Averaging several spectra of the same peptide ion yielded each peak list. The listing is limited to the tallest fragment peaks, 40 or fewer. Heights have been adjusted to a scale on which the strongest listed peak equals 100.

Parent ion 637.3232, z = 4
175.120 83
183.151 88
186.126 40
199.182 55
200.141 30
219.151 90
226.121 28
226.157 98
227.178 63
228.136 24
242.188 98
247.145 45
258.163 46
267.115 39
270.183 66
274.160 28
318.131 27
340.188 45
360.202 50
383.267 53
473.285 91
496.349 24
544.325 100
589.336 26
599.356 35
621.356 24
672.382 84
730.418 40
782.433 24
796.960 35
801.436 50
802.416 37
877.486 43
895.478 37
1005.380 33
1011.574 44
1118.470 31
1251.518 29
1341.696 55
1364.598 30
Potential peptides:
* VFFTC(+57.02)DSHEK(+58.01)LLPLEQAINAR (good, 90%)
Modified residues: carbamidomethylation on C5 and carboxymethylation on K10
Formula: C113H176N30O35S
Calculated monoisotopic mass: 2545.2635 Da
Explained intensity: 35%
Peak annotations: y5 (544.325), y4 (473.285), a2 (219.151), y6 (672.382), y1 (175.120), y7 (801.436), y3 (360.202), b2 (247.145), internal-PLE (340.188), y9 (1011.574)

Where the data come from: The sample was obtained from Escherichia coli. Fragmentation was carried out by HCD.